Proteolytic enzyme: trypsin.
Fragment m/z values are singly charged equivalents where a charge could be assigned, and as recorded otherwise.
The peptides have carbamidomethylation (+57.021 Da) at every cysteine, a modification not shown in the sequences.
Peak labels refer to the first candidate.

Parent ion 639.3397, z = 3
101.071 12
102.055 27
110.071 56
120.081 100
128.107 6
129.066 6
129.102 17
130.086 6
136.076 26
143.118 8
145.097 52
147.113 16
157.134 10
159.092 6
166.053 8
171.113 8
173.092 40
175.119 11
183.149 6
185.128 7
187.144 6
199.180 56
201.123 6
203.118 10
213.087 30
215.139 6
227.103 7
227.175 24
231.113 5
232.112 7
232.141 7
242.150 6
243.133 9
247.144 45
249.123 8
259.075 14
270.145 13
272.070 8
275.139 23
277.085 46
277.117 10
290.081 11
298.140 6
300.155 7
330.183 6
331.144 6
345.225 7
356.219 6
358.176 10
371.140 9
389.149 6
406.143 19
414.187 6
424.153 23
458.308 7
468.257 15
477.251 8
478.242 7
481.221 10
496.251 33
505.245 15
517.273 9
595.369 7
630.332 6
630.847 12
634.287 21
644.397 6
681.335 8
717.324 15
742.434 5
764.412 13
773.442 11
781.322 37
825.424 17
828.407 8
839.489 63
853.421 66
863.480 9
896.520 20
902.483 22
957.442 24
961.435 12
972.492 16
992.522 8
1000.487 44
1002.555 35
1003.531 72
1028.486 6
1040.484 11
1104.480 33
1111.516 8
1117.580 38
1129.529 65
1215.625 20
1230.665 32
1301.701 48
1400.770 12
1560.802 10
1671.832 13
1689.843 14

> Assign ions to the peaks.
y1 +R 175.119, y2 +G 232.141, y3 +I 345.225, y4 +I 458.308, y5 +H 595.369, y6 +F 742.434, y7 +P 839.489, y8 +Y 1002.555, y9 +D 1117.580, y10 +L 1230.665, y11 +A 1301.701, y12 +V 1400.770, y13 +C 1560.802, y14 +E 1689.843, b2 +II 227.175, b3 +E 356.219, y14-H2O 1671.832, a2 199.180, internal ALD 300.155, internal CVA 331.144, internal ECV-H2O 371.140, internal ECV 389.149, imm E 102.055, imm H 110.071, imm F 120.081, imm Y 136.076

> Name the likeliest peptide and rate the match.
* IIECVALDYPFHIIGR, probability 0.99

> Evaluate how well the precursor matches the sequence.
We calculate m/z 639.3415, so the error is -2.8 ppm.

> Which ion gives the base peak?
m/z 120.081 corresponds to imm F, i.e. the immonium ion of phenylalanine.

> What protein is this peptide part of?
LOW QUALITY PROTEIN: calcineurin-binding protein 1 (LOC107760277, A0AC58TYQ8, Nicotiana tabacum), residues 495 to 510 (other genes whose proteins hold it: 1).